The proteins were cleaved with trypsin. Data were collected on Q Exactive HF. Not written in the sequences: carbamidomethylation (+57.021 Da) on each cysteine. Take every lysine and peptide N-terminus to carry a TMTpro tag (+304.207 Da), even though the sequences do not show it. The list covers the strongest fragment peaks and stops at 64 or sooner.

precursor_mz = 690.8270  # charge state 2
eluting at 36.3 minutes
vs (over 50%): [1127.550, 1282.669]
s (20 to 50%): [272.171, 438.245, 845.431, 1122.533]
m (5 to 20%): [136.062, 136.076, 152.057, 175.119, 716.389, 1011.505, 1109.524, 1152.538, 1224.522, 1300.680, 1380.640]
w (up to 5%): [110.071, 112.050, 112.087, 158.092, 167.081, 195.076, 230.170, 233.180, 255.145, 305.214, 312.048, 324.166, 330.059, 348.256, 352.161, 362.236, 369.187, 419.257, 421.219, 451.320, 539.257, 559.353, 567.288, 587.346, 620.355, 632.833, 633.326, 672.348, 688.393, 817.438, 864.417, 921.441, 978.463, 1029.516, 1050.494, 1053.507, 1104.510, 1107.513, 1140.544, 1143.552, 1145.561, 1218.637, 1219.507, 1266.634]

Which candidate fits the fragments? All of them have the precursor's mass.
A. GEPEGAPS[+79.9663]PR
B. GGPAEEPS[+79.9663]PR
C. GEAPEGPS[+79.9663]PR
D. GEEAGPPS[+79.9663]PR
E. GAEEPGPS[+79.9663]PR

B - GGPAEEPS[+79.9663]PR. Counting the matched b and y ions gives 4 for A, 7 for B, 4 for C, 4 for D and 4 for E.

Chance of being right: 99%
Assignments: y1 (175.119), y2 (272.171), b1 (362.236), b2 (419.257), b4 (587.346), b5 (716.389), b6 (845.431), y1-NH3 (158.092), y2-NH3 (255.145), y4-H3PO4 (438.245), y5-H3PO4 (567.288), y8-H3PO4 (864.417), y9-H3PO4 (921.441), b8-H3PO4 (1011.505), a4 (559.353), a5 (688.393), a6 (817.438), p (1380.640), immonium R-NH3 (112.087), whole tag (305.214)